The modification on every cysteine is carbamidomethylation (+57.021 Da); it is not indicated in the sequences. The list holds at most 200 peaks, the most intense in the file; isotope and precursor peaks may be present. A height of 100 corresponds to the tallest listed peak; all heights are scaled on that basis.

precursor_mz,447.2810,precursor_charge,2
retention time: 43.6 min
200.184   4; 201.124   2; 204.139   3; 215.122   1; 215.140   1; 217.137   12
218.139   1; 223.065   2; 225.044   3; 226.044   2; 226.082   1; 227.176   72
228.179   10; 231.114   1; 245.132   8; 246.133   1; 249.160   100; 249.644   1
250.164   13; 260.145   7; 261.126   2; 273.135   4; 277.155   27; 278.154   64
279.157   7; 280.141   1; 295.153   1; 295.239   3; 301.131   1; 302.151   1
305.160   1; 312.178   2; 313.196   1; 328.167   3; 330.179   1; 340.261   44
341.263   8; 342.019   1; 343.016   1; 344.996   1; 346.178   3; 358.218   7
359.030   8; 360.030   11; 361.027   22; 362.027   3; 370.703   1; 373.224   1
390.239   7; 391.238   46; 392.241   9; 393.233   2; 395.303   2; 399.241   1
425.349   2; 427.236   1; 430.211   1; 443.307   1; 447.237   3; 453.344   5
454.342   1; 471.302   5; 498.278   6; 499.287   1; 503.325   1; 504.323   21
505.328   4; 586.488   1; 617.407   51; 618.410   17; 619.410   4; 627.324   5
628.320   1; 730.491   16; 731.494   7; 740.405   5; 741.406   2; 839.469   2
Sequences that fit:
#1 YLLIIMK - 0.99
Modifications: none
Precursor mass error: +2.1 ppm
Matched intensity: 81%
Backbone bonds with an ion: 5 of 6
Protein: Basic juvenile hormone-suppressible protein 2-like (LOC113516016, A0A6J1WMG8)
Taxon: Galleria mellonella
Fragment annotation: y2 = 278.15, y3 = 391.24, y4 = 504.32, y5 = 617.41, y6 = 730.49, b2 = 277.16, b3 = 390.24, b4 = 503.33, y2-H2O = 260.15, y2-NH3 = 261.13, a2 = 249.16, internal IM-CO = 217.14, internal LL = 227.18, internal IM = 245.13, internal LLI = 340.26, internal IIM = 358.22, internal LLII = 453.34, internal LIIM = 471.30, internal IM-CO M+1 = 218.14, internal LL M+1 = 228.18, internal IM M+1 = 246.13, a2 M+1 = 250.16, y2 M+1 = 279.16, internal LLI M+1 = 341.26, y3 M+1 = 392.24, y4 M+1 = 505.33, y5 M+1 = 618.41, y5 M+2 = 619.41, y6 M+1 = 731.49

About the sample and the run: Sampled organism(s): Galleria mellonella. Sample details: material: saliva; time: larva; medium: beeswax. Digestion enzyme: trypsin. Instrument | Q Exactive HF.